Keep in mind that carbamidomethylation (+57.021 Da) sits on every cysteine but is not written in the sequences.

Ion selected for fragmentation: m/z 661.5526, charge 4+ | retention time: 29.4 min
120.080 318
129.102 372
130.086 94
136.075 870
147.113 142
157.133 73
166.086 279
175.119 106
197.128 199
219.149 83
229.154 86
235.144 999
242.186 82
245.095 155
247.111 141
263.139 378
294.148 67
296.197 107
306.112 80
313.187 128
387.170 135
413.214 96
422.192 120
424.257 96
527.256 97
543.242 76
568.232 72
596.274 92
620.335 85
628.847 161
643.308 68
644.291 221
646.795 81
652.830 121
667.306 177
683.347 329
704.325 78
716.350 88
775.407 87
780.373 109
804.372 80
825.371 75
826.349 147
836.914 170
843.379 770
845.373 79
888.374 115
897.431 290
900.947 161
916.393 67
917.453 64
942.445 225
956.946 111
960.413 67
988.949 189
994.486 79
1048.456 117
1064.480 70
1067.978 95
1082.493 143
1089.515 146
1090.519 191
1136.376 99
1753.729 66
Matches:
1. YVVM(+15.99)SAPSKDDTPM(+15.99)FVCGVNHEK: 99%
Modifications: oxidation on M4 and oxidation on M14 | Calculated monoisotopic mass: 2642.1815 Da | Precursor error: -0.1 ppm | Share of listed intensity explained: 65% | Bond coverage: 12 of 22 | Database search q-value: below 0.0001 | Precursor neutral mass: 2642.181 Da
What each peak is:
120.080 318 immonium F
129.102 372 y1-H2O
130.086 94 y1-NH3
136.075 870 immonium Y
147.113 142 y1
157.133 73 unknown
166.086 279 unknown
175.119 106 unknown
197.128 199 unknown
219.149 83 unknown
229.154 86 unknown
235.144 999 a2
242.186 82 unknown
245.095 155 int PM(+15.99)
247.111 141 int VM(+15.99)
263.139 378 b2
294.148 67 unknown
296.197 107 unknown
306.112 80 int M(+15.99)SA
313.187 128 int PSK
387.170 135 unknown
413.214 96 y3
422.192 120 y7^2
424.257 96 unknown
527.256 97 y4
543.242 76 int PSKDD
568.232 72 unknown
596.274 92 b5
620.335 85 unknown
628.847 161 unknown
643.308 68 unknown
644.291 221 int PSKDDT
646.795 81 b12-H2O^2
652.830 121 unknown
667.306 177 b6
683.347 329 y6
704.325 78 b13^2
716.350 88 unknown
775.407 87 unknown
780.373 109 unknown
804.372 80 unknown
825.371 75 y7-H2O
826.349 147 y7-NH3
836.914 170 unknown
843.379 770 y7
845.373 79 unknown
888.374 115 unknown
897.431 290 unknown
900.947 161 unknown
916.393 67 unknown
917.453 64 unknown
942.445 225 y8
956.946 111 y17-CH4SO^2
960.413 67 unknown
988.949 189 y17^2
994.486 79 unknown
1048.456 117 unknown
1064.480 70 unknown
1067.978 95 y19^2
1082.493 143 unknown
1089.515 146 y9
1090.519 191 y9 iso1
1136.376 99 unknown
1753.729 66 unknown

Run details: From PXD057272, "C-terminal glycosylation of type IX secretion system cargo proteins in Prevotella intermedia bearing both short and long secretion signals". Taxonomy: Prevotella intermedia ATCC 25611 = DSM 20706. Sample conditions: strain: ATCC 25611; medium: brain-heart infusion and tryptic soy broth with hemin, vitamin K and cysteine; time: 24 h growth. Proteolysis: trypsin. Tandem mass spectra were obtained on Orbitrap Fusion Lumos.